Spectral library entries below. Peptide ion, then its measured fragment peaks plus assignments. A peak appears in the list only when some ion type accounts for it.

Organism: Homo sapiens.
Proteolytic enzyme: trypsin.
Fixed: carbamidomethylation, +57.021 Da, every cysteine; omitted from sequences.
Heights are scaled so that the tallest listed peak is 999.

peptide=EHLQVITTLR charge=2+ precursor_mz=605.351
249.097, 419 = b2-H2O
267.107, 554 = b2
270.195, 53 = y2-H2O
362.182, 367 = b3-H2O
372.224, 41 = y3-NH3
380.196, 440 = b3
389.248, 48 = y3
490.241, 323 = b4-H2O
490.295, 405 = y4
491.229, 41 = b4-NH3
508.250, 129 = b4
540.834, 303 = y9++
589.306, 113 = b5-H2O
596.346, 403 = parent-H2O++
603.382, 664 = y5
607.314, 97 = b5
702.451, 744 = y6
812.503, 58 = y7-H2O
813.481, 141 = y7-NH3
830.513, 881 = y7
943.596, 999 = y8
Posterior probability: 99%

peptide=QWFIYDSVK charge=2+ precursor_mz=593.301
246.180, 62 = y2
287.148, 104 = a2
297.131, 129 = b2-H2O
298.116, 110 = b2-NH3
306.156, 62 = y5++
315.145, 56 = b2
315.201, 28 = y3-H2O
333.210, 149 = y3
366.128, 239 = internal YDS
444.200, 108 = b3-H2O
445.183, 66 = b3-NH3
448.237, 215 = y4
479.209, 36 = internal IYDS
539.248, 34 = internal FIYD
584.299, 236 = parent-H2O++
611.302, 999 = y5
720.349, 60 = b5-H2O
724.386, 317 = y6
835.372, 31 = b6-H2O
871.455, 511 = y7
1057.526, 29 = y8
Posterior probability: 99%